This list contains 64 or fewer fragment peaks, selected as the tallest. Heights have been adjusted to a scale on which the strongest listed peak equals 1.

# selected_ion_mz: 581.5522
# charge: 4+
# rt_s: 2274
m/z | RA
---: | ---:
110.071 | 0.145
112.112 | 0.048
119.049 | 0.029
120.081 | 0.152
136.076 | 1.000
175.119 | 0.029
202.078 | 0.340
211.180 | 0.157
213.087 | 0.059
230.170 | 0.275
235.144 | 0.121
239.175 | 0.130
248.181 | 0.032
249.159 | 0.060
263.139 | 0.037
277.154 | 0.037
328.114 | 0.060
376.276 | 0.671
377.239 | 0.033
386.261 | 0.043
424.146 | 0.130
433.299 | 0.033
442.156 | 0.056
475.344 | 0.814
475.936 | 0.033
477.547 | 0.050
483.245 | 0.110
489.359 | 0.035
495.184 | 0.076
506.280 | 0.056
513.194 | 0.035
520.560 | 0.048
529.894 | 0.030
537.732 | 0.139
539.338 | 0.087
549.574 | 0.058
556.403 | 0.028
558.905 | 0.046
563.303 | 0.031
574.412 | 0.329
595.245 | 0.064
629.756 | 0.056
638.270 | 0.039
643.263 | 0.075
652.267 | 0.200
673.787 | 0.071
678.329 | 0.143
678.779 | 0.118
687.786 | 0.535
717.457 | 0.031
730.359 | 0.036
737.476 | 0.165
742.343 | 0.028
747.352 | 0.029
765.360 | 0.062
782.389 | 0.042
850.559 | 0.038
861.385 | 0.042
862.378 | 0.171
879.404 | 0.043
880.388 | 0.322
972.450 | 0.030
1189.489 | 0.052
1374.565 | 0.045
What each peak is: imm F = 120.081 | imm Y = 136.076 | int. PD = 213.087 | intact tag = 230.170 | int. YV-CO = 235.144 | int. LY-CO = 249.159 | int. YV = 263.139 | int. LY = 277.154 | int. PDD = 328.114 | y1 = 376.276 | b1 = 377.239 | int. PDDN = 442.156 | y2 = 475.344 | b2 = 506.280 | int. PDDNA = 513.194 | y3-H2O = 556.403 | b3 = 563.303 | y3 = 574.412 | b4 = 678.329 | y4 = 737.476 | b5-H2O = 747.352 | b5 = 765.360 | y5 = 850.559 | b6 = 862.378 | b9 = 1189.489 | b11 = 1374.565
What it could be:
1) (tmt)-FEGDSN(-nh3)PDDNAVLYVVK(tmt) 30%
2) anything else 70%
Observed mass: 2322.180 Da

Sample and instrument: The specimen is from Chryseobacterium sp. P567. Recorded for this sample: strain: WX1; material: cells; time: 24 h; medium: doxycycline degradation medium. Cleavage enzyme: trypsin. Fragment spectra were generated by HCD and measured on Orbitrap Exploris 480.